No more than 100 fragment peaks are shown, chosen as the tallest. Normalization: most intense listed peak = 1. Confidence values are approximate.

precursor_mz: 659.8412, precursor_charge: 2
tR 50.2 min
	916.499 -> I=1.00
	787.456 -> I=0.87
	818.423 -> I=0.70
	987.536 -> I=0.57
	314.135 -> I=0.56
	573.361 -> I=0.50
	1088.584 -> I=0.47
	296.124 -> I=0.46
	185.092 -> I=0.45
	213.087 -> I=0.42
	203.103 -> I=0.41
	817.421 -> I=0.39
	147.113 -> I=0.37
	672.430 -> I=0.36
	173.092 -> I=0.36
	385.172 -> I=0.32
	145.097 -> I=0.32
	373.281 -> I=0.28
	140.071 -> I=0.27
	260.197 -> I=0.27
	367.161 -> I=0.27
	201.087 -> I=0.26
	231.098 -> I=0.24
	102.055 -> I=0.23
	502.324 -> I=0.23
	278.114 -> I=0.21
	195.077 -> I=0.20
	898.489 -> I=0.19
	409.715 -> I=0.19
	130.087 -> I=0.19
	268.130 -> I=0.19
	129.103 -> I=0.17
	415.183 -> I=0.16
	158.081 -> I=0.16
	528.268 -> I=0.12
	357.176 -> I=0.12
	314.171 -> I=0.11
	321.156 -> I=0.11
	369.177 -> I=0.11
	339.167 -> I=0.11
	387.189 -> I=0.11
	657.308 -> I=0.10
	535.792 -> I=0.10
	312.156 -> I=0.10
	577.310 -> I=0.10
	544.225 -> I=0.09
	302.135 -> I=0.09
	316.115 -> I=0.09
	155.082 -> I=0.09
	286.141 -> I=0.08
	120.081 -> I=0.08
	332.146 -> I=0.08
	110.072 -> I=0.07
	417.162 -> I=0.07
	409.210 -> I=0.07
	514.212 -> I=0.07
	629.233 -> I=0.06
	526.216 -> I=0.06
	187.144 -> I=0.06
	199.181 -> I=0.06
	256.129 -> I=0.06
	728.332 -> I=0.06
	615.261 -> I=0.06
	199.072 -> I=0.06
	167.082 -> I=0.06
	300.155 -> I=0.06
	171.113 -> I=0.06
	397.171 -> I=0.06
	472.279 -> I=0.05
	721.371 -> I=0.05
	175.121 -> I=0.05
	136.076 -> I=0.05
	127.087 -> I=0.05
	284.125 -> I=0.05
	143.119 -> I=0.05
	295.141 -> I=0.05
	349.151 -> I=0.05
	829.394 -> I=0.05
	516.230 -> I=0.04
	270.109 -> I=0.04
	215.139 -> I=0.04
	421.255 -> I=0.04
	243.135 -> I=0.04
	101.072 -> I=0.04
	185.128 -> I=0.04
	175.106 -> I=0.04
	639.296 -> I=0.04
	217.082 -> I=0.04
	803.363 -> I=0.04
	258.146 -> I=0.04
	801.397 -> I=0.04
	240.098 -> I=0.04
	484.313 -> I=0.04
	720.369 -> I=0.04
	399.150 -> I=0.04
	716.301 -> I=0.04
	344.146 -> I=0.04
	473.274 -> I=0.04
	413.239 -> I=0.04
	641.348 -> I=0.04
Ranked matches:
* ETTAEDVAELLK | high
Matched intensity: 61%
Bonds covered: 10 of 11
Taxon: Photorhabdus laumondii
Observed mass: 1317.668 Da
Annotation:
- a1, 102.055
- y1-H2O, 129.103
- y1-NH3, 130.087
- int(VA-CO), 143.119
- int(TA-CO), 145.097
- y1, 147.113
- int(TA-H2O), 155.082
- int(VA), 171.113
- int(TA), 173.092
- int(AE), 201.087
- a2, 203.103
- b2-H2O, 213.087
- int(EL-CO), 215.139
- b2, 231.098
- int(EL), 243.135
- y2, 260.197
- int(TAE-H2O), 284.125
- int(DVA), 286.141
- int(VAE), 300.155
- int(TAE), 302.135
- b3-H2O, 314.135
- int(AEL), 314.171
- int(AED), 316.115
- b3, 332.146
- int(EDV), 344.146
- y3, 373.281
- b4-H2O, 385.172
- int(VAEL), 413.239
- int(AEDV), 415.183
- int(TAED), 417.162
- y4-H2O, 484.313
- y4, 502.324
- b5-H2O, 514.212
- y10-H2O^2, 535.792
- y5, 573.361
- y6, 672.430
- y7, 787.456
- y8-H2O, 898.489
- y8, 916.499
- y9, 987.536
- y10, 1088.584
Probably mixed in: ESLGLPPSDVFR (2+, m/z 658.85): y1 175.121, b2 217.082, b4 387.189, y3 421.255, y6 720.369, y7 817.421

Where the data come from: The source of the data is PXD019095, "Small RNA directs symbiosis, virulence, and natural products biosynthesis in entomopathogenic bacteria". The specimen is from Photorhabdus laumondii. Proteolysis was carried out with trypsin. Instrument = Q Exactive.